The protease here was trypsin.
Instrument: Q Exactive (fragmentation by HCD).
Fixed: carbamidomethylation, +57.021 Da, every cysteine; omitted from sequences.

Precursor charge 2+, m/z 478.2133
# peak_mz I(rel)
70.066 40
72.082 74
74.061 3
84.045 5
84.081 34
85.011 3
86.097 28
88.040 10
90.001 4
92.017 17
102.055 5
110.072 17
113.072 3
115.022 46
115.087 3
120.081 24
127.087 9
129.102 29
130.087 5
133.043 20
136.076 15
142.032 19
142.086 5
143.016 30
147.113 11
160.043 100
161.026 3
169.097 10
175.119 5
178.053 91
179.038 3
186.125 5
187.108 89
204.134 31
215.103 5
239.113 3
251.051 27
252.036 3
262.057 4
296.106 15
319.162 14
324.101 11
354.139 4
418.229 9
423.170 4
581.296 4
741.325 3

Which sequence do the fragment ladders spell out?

Precursor m/z 478.2133 at 2+ works out to 954.412 Da neutral mass.

y ladder, read from the C-terminal end, beginning with water plus a proton (19.018):
y1 147.113: +128.095 = K
y2 204.134: +57.021 = G
y3 319.162: +115.028 = D
y4 418.229: +99.067 = V
y5 581.296: +163.067 = Y
y6 741.325: +160.029 = C(+57.02)
Gap between the last y ion and the whole peptide (MH+): 214.09 = a mass that would fit D + V

From these steps alone: <gap 214.09>CYVDGK.

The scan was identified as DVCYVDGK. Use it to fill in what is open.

DV weighs 214.095, for the gap of 214.09.
The peptide's calculated mass is 954.412 Da.

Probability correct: 99%
Labelled peaks:
a2: 187.108
Imm-V: 72.082
Imm-K-NH3: 84.081
y2: 204.134
y1-H2O: 129.102
Imm-C(cam): 133.043
Imm-Y: 136.076
y3: 319.162
y1: 147.113
a1: 88.040
y4: 418.229
y1-NH3: 130.087
y2-H2O: 186.125
b2: 215.103
internal-VCY: 423.170
y5: 581.296
y6: 741.325